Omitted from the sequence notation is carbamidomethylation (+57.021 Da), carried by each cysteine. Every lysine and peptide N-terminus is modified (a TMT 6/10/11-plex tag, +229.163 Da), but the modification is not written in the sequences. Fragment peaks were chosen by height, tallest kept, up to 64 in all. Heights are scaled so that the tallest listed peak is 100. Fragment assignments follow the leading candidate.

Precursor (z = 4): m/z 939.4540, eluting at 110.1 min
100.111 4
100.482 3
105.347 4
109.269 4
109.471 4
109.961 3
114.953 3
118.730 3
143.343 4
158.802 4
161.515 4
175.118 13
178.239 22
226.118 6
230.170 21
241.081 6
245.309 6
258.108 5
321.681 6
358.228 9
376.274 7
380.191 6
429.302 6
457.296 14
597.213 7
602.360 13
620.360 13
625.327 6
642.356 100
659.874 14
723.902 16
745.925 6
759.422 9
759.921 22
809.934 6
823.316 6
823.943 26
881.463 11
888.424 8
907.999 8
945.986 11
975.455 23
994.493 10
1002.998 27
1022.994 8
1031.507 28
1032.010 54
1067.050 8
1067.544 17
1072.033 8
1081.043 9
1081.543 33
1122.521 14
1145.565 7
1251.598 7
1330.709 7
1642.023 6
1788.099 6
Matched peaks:
y1 +R	175.118
y5	642.356
y5 2+	321.681
y7 +MD	888.424
y8 +S	975.455
y9 +F	1122.521
b2 +AG	358.228
b3 +V	457.296
b4 +Y	620.360
b7 2+ +PEK	602.360
b8 2+ +D	659.874
b9 2+ +Q	723.902
b10 2+ +A	759.422
b11 2+ +E	823.943
b14 2+ +NED	1002.998
b15 2+ +G	1031.507
b16 2+ +V	1081.043
y5-NH3	625.327
b14-NH3 2+	994.493
b15-NH3 2+	1022.994
b16-H2O 2+	1072.033
a3	429.302
internal PQ	226.118
internal QE	258.108
intact tag	230.170
b15 2+ isotope	1032.010
First choice: AGVYPEKDQAENEDGVQENTFSMDPQLER, 99%
PTMs: only the fixed ones | Molecular formula: C154[13C]8H250N40[15N]2O58S | Monoisotopic mass: 3753.7834 Da | Mass error: +0.9 ppm | Bonds covered: 16 of 28 | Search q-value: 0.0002 | Measured neutral mass: 3753.787 Da | Order not shown by the fragments: A1-G2, P5-K7, N12-D14, Q17-T20, M23-D24, P25-E28

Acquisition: Taxon: Felis catus. Conditions of this sample: material: kidney cortex. The proteins had been digested by trypsin. What were the spectra measured on? Orbitrap Fusion Lumos.